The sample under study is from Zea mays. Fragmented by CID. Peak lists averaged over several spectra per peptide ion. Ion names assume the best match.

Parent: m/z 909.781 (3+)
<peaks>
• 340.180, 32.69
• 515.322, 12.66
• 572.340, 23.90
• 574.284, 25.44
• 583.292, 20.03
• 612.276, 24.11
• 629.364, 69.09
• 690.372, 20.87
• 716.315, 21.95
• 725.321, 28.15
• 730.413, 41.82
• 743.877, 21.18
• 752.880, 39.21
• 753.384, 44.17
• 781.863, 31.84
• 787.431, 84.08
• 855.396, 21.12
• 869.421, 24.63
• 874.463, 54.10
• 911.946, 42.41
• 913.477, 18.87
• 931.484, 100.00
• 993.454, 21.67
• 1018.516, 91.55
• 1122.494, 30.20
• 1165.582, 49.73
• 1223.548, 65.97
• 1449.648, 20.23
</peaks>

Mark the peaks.
515.322 → y5
572.340 → y6
629.364 → y7
730.413 → y8
787.431 → y9
874.463 → y10
931.484 → y11
1018.516 → y12
1165.582 → y13
583.292 → y13^2
752.880 → y16^2
340.180 → b3
690.372 → b7
993.454 → b10
1122.494 → b11
1223.548 → b12
1449.648 → b14
913.477 → y11-H2O
574.284 → y13-H2O^2
743.877 → y16-H2O^2
753.384 → y16^2+i

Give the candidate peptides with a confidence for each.
LPEPPGVDGMETPEIFSGSGTGGAAVVR - 99%

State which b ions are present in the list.
b3, b7, b10, b11, b12 and b14.